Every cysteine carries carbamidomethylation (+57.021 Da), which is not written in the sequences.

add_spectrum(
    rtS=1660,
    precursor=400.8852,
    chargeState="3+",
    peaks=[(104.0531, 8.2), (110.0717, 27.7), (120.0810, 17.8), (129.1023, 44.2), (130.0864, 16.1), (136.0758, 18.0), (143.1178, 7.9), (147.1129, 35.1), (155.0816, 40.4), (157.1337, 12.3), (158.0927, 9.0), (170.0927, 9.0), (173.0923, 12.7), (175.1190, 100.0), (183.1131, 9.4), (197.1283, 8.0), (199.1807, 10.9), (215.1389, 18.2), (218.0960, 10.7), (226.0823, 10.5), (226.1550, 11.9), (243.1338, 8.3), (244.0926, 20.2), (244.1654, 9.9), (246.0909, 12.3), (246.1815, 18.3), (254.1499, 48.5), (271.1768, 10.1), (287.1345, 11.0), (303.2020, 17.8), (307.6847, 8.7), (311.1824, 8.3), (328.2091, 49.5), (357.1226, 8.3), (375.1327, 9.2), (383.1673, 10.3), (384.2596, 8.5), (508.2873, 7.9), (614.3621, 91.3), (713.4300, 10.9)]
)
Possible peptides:
1) IENMVPVKDR | fairly confident, 90%
Mods: none | Monoisotopic mass: 1199.6332 Da | Mass error: +0.4 ppm | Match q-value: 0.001 | Protein's organism: Homo sapiens | Neutral mass: 1199.634 Da
Assignments:
- 175.12: y1
- 614.36: y5
- 215.14: a2
- 713.43: y6
- 375.13: int(ENM)
- 158.09: y1-NH3
- 307.68: y5²⁺
- 357.12: int(ENM-H2O)
- 243.13: b2
- 104.05: imm(M)

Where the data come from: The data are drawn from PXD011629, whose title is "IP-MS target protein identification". Recorded for this sample: material: SDS-PAGE gel band of immunoprecipitate; treatment: immunoprecipitation with monoclonal antibody; extract: antibody pull-down, in-gel digest. Proteolysis was carried out with trypsin. For these spectra the fragmentation method was HCD.